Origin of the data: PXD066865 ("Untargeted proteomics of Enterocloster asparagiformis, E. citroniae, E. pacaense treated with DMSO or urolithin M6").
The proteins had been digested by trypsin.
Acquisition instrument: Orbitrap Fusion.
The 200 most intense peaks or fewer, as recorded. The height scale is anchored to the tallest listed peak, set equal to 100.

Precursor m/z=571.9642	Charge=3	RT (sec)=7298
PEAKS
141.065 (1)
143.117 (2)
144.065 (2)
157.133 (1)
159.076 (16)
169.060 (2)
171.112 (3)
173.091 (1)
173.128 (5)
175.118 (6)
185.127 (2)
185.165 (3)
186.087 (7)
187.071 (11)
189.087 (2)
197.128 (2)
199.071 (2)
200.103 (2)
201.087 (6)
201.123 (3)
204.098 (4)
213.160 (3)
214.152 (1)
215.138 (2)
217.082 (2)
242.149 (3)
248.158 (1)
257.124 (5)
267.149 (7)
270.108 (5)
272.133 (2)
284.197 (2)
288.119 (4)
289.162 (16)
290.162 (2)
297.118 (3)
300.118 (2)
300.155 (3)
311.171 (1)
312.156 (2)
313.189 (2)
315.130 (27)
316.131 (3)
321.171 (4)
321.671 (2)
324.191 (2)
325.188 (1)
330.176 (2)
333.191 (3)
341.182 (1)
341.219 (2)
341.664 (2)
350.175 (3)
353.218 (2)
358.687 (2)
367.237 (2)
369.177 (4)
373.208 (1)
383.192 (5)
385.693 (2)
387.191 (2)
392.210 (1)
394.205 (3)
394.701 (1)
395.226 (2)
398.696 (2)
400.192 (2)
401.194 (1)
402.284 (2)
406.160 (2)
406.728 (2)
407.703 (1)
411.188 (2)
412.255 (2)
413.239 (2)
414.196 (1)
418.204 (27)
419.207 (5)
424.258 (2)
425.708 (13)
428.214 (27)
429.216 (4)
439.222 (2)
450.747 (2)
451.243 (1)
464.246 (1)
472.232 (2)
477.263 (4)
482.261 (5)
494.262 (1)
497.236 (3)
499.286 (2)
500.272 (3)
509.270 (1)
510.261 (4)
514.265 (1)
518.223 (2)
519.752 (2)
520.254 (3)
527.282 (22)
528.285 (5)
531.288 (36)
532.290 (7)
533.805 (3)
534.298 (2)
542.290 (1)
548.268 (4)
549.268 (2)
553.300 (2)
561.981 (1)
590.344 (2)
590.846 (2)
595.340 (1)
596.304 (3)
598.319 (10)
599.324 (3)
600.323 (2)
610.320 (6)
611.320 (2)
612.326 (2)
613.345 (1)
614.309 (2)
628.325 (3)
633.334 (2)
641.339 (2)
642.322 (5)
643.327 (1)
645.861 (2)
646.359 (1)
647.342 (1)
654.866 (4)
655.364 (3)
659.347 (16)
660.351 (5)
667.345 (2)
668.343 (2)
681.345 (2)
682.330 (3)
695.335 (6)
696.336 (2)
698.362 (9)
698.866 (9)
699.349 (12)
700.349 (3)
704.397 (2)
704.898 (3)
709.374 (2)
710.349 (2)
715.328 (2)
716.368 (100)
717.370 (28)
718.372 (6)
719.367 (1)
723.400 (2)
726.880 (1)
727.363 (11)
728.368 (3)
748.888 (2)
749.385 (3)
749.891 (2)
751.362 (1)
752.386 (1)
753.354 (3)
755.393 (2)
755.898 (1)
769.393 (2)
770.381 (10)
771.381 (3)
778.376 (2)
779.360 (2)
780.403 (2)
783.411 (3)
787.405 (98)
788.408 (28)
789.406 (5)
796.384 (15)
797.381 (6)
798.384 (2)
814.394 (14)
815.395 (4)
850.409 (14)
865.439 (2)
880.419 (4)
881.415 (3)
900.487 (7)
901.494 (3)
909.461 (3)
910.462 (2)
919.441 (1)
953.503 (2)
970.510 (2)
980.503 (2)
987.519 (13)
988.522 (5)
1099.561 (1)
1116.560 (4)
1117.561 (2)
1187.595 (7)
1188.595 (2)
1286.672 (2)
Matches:
* DAQLVAESIAGQLENR (confident)
Modified residues: none
Molecular formula: C71H120N22O27
Share of listed intensity explained: 74%
Cleavages seen: 14 of 15
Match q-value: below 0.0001
From protein: Small ribosomal subunit protein uS3 (rpsC, A0A3E2V8G9)
Protein positions: 111-126
Protein's organism: Enterocloster citroniae
Residues the ladder does not order: D1-A2
Labelled peaks: 175.118 [y1], 289.162 [y2], 418.204 [y3], 531.288 [y4], 659.347 [y5], 330.176 [y5²⁺], 716.368 [y6], 358.687 [y6²⁺], 787.405 [y7], 394.205 [y7²⁺], 900.487 [y8], 450.747 [y8²⁺], 987.519 [y9], 494.262 [y9²⁺], 1116.560 [y10], 1187.595 [y11], 1286.672 [y12], 187.071 [b2], 315.130 [b3], 428.214 [b4], 527.282 [b5], 598.319 [b6], 727.363 [b7], 814.394 [b8], 272.133 [y2-NH3], 400.192 [y3-H2O], 514.265 [y4-NH3], 641.339 [y5-H2O], 642.322 [y5-NH3], 321.171 [y5-H2O²⁺], 698.362 [y6-H2O], 350.175 [y6-NH3²⁺], 769.393 [y7-H2O], 770.381 [y7-NH3], 385.693 [y7-NH3²⁺], 169.060 [b2-H2O], 297.118 [b3-H2O], 411.188 [b4-NH3], 509.270 [b5-H2O], 510.261 [b5-NH3], 796.384 [b8-H2O], 909.461 [b9-H2O], 980.503 [b10-H2O], 159.076 [a2], 499.286 [a5], 143.117 [internal VA-CO], 157.133 [internal IA-CO], 171.112 [internal VA], 173.091 [internal AE-CO], 173.128 [internal SI-CO], 185.127 [internal IA], 185.165 [internal LV-CO], 186.087 [internal GQ], 189.087 [internal ES-CO], 199.071 [internal ES-H2O], 200.103 [internal AQ], 201.087 [internal AE], 201.123 [internal SI], 213.160 [internal LV], 217.082 [internal ES], 242.149 [internal QL], 257.124 [internal AGQ], 270.108 [internal AES-H2O], 284.197 [internal LVA], 288.119 [internal AES], 300.155 [internal VAE], 313.189 [internal AQL], 341.219 [internal QLV], 412.255 [internal AQLV], 413.239 [internal LVAE], 290.162 [y2 isotope], 316.131 [b3 isotope], 321.671 [y5-H2O²⁺ isotope], 419.207 [y3 isotope], 429.216 [b4 isotope], 528.285 [b5 isotope], 532.290 [y4 isotope], 599.324 [b6 isotope], 600.323 [b6 2nd isotope], 643.327 [y5-NH3 isotope], 660.351 [y5 isotope], 717.370 [y6 isotope], 718.372 [y6 2nd isotope], 728.368 [b7 isotope], 771.381 [y7-NH3 isotope], 788.408 [y7 isotope], 789.406 [y7 2nd isotope], 797.381 [b8-H2O isotope], 798.384 [b8-H2O 2nd isotope], 815.395 [b8 isotope], 901.494 [y8 isotope], 910.462 [b9-H2O isotope], 988.522 [y9 isotope], 1117.561 [y10 isotope], 1188.595 [y11 isotope]